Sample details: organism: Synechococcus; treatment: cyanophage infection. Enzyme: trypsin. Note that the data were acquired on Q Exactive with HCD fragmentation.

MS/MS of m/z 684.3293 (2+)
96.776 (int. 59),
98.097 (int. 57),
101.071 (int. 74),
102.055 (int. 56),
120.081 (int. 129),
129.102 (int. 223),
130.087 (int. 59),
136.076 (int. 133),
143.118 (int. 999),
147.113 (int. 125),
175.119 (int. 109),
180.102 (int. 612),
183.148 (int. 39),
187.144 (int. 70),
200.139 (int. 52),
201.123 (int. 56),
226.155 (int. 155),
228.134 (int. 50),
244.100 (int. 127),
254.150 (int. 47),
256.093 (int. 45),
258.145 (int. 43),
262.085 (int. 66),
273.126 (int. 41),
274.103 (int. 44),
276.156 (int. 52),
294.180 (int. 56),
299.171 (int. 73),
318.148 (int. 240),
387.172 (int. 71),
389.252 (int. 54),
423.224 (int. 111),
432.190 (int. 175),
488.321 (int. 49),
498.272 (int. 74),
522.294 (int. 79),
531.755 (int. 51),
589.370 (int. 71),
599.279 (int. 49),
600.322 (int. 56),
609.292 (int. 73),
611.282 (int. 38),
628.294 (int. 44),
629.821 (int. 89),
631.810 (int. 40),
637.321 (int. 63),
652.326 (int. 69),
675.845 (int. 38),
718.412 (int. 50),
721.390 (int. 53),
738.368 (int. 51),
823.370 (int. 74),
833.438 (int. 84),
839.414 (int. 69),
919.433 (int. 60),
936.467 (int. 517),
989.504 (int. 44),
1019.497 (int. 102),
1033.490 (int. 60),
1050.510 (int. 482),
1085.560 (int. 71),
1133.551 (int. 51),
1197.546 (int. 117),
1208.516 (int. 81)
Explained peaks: 102.055 is immonium E | 120.081 is immonium F | 129.102 is y1-H2O | 130.087 is y1-NH3 | 143.118 is a1 | 147.113 is y1 | 254.150 is b2-CH4SO | 258.145 is y2-H2O | 262.085 is M[Oxidation]N internal | 276.156 is y2 | 318.148 is b2 | 423.224 is y3 | 432.190 is b3 | 522.294 is y4 | 599.279 is y10++ | 637.321 is y5 | 652.326 is precursor-CH4SO++ | 738.368 is y6 | 839.414 is y7 | 919.433 is y8-NH3 | 936.467 is y8 | 1033.490 is y9-NH3 | 1050.510 is y9 | 1133.551 is y10-CH4SO | 1197.546 is y10
First choice: [Carbamidomethyl]-LM[Oxidation]NPTTDVFEK
Confidence in the match: probable, 85%
Modifications: carbamidomethylation on the N-terminus and oxidation on M2
Chemical formula: C59H94N14O21S
Theoretical neutral mass: 1366.6439 Da
Precursor error: +0.1 ppm
Intensity explained: 56%
Bonds covered: 10 of 10
Precursor neutral mass: 1366.644 Da
Residues the ladder does not order: none